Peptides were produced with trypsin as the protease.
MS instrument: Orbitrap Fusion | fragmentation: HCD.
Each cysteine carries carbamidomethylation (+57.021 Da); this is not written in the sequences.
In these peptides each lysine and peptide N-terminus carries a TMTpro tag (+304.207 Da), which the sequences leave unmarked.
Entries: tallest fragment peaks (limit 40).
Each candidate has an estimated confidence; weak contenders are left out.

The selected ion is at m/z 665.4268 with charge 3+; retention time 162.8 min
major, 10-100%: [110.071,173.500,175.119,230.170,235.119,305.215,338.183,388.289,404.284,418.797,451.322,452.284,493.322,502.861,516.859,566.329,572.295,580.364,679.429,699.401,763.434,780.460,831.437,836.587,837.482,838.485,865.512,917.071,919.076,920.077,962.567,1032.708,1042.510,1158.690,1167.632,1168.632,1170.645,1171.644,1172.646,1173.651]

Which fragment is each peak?
451.32 [y1] | 580.36 [y2] | 679.43 [y3] | 865.51 [y4] | 962.57 [y5] | 1158.69 [y7] | 404.28 [b1] | 836.59 [b2] | 418.80 [b2++] | 1032.71 [b4] | 516.86 [b4++] | 305.22 [cleaved tag]

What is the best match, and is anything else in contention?
VKPVPWVEK
Probability: 99%
Looks chimeric with: FNLTGLNEQVPHYR [z=3] - 175.12 [y1] | 338.18 [y2] | 566.33 [b2] | 572.30 [y4] | 780.46 [b4] | 837.48 [b5] | 1042.51 [y8]